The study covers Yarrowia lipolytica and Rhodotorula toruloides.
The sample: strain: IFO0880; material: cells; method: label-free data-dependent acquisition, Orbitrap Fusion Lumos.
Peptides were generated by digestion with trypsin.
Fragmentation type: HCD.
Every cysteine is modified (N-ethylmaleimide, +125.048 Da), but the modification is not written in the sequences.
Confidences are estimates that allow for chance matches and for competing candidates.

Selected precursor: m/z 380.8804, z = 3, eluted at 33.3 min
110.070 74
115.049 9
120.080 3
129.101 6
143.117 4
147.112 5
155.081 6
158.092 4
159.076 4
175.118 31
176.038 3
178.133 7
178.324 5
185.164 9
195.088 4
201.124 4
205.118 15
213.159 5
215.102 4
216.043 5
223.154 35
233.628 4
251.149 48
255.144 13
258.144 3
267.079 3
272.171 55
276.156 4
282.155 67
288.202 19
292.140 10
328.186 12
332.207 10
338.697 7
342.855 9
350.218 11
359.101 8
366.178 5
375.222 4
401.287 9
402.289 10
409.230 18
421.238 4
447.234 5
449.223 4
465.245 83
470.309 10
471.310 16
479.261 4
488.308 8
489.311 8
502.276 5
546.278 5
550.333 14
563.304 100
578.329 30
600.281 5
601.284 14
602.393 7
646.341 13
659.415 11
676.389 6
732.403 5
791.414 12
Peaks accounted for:
* 110.07 = imm(H)
* 155.08 = PG internal
* 158.09 = y(1)-NH3
* 175.12 = y(1)
* 185.16 = LV-CO internal
* 195.09 = GH internal
* 205.12 = y(3) 2+
* 213.16 = LV internal
* 215.10 = VD internal
* 223.15 = a(2)
* 233.63 = y(4) 2+
* 251.15 = b(2)
* 255.14 = y(2)-NH3
* 272.17 = y(2)
* 282.16 = y(5) 2+
* 292.14 = PGH internal
* 328.19 = LVD internal
* 332.21 = b(3)-H2O
* 338.70 = y(6) 2+
* 350.22 = b(3)
* 409.23 = y(3)
* 447.23 = b(4)-H2O
* 449.22 = y(4)-NH3
* 465.25 = b(4)
* 546.28 = y(5)-NH3
* 550.33 = a(5)
* 563.30 = y(5)
* 578.33 = b(5)
* 676.39 = y(6)
* 732.40 = b(7)
* 791.41 = y(7)
Candidates, best first:
1) HLVDLPGHPR - 0.50
2) HIVDLPGHPR - 0.50
I/L variants: identical fragment masses.